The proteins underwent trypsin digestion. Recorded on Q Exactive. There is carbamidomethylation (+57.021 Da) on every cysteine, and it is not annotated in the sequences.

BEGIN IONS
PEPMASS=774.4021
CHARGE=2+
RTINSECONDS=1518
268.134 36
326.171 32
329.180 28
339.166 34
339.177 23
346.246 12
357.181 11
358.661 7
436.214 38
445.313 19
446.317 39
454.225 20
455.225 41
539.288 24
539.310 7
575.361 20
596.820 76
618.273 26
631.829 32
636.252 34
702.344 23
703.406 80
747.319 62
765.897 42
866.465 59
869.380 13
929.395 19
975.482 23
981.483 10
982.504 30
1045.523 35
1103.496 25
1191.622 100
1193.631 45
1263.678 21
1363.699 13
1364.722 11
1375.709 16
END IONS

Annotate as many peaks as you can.
1191.622 y10
703.406 y6
747.319 int PLDYEE
866.465 y7
765.897 parent-17(2+)
436.214 b5-18
268.134 b3-18
339.166 b4-18
326.171 int PLD
631.829 y11(2+)
329.180 a4
618.273 int PLDYE
1103.496 b10
454.225 b5
445.313 y4
1363.699 y12
346.246 y3
357.181 b4
981.483 y8

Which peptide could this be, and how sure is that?
SPTAPLDYEEVKAK 99%

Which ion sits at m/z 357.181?
The peak at m/z 357.181 belongs to b4, i.e. the first 4 residues (SPTA), charge 1+.

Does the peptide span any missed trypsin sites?
1 skipped, after K12.

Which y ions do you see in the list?
y3, y4, y6, y7, y8, y10, y11 and y12.